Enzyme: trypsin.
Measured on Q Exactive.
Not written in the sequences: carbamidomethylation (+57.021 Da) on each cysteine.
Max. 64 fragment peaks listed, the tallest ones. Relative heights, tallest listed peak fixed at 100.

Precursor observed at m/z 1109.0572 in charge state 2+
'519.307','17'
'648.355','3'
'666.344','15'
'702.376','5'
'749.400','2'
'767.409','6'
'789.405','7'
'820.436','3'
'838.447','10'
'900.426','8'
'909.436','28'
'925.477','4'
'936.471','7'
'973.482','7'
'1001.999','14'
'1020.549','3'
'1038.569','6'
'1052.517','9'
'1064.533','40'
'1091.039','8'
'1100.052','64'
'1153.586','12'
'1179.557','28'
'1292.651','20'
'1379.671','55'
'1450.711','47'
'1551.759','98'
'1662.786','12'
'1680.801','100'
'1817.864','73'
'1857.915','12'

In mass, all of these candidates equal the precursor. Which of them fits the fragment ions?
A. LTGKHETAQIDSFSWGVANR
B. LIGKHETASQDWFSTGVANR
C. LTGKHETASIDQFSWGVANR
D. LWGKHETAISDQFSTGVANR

C

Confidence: 0.99
Annotated peaks:
519.31,b5-H2O
648.36,b6-H2O
702.38,y6
749.40,b7-H2O
767.41,b7
789.41,y7
820.44,b8-H2O
838.45,b8
900.43,y16-H2O 2+
909.44,y16 2+
925.48,b9
936.47,y8
973.48,y17 2+
1002.00,y18 2+
1020.55,b10-H2O
1038.57,b10
1052.52,y19 2+
1064.53,y9
1100.05,p-H2O 2+
1153.59,b11
1179.56,y10
1292.65,y11
1379.67,y12
1450.71,y13
1551.76,y14
1662.79,y15-H2O
1680.80,y15
1817.86,y16
1857.92,b17